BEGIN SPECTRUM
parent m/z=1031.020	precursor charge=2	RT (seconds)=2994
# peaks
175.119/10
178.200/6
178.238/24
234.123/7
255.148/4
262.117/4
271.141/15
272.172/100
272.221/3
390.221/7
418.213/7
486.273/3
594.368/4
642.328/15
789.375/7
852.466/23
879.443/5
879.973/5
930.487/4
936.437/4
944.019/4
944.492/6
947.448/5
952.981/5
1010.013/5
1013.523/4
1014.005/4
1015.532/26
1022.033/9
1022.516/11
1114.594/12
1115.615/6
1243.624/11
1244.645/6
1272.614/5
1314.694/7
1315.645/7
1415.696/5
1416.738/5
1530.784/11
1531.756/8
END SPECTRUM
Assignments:
175.119  y1 +R
272.172  y2 +P
642.328  y6
852.466  y8 +PI
1015.532  y9 +Y
1114.594  y10 +V
1243.624  y11 +E
1314.694  y12 +A
1415.696  y13 +T
952.981  y17++
271.141  b3 +GVN
418.213  b4 +F
947.448  b9
255.148  y2-NH3
1022.033  parent-H2O++
1022.516  parent-NH3++
Sequence: GVNFIDTAEVYPIPASDPR, secure, 99%
PTMs: none | Bonds covered: 12 of 18 | Protein match: Uncharacterized protein (I4F81_008753, A0ACC3C8N7) | Precursor neutral mass: 2060.025 Da | Stretches of unproven order: G1-V2, I5-D6, P12-I13, P14-D17

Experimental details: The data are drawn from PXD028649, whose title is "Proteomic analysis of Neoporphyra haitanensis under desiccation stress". Sample origin: Pyropia haitanensis. Conditions of this sample: material: thalli; treatment: desiccation to 5% relative water content. Digest: trypsin. Recorded with HCD fragmentation (instrument: Orbitrap Fusion Lumos).